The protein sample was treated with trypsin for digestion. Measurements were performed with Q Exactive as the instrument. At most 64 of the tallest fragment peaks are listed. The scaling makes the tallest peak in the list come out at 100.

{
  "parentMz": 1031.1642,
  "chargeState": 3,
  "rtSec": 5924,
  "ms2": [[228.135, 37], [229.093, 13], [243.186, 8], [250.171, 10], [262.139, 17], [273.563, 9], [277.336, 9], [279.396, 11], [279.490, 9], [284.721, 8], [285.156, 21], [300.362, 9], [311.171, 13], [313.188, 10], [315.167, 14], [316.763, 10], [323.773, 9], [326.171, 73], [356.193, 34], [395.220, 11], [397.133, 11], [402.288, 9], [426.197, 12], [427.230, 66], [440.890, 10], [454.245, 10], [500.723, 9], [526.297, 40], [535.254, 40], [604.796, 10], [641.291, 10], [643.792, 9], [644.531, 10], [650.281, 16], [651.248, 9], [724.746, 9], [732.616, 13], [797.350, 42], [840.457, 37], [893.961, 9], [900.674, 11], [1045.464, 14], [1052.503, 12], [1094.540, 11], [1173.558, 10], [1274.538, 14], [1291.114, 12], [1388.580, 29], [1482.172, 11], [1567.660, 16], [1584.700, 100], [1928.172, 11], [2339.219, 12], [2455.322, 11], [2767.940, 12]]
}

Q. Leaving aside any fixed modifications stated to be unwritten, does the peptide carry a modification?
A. Yes. Modification(s): carbamidomethylation on C24.

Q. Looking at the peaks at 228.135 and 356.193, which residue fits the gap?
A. That is a gap of 128.058, so it matches glutamine (Q) (residue mass 128.059).

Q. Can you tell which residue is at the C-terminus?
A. K, that is, lysine.

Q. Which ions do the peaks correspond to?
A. [(262.139, "y2 +DK"), (535.254, "y4 +C(cam)L"), (650.281, "y5 +D"), (797.350, "y6 +F"), (1045.464, "y8 +TF"), (1274.538, "y10 +ND"), (1388.580, "y11 +N"), (1584.700, "y13 +PV"), (228.135, "b2 +NI"), (356.193, "b3 +Q"), (427.230, "b4 +A"), (526.297, "b5 +V"), (840.457, "b8 +SNI"), (1567.660, "y13-NH3"), (229.093, "int(NN)"), (311.171, "int(NPV)"), (313.188, "int(IQA)"), (315.167, "int(SNI)"), (326.171, "int(PVE)"), (426.197, "int(DNPV)"), (641.291, "int(PVNNDT)")]

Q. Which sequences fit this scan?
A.
  NIQAVSNILDNPVEPVNNDTFFDC(cam)LDK - very high, 99%

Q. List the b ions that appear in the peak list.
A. b2, b3, b4, b5 and b8.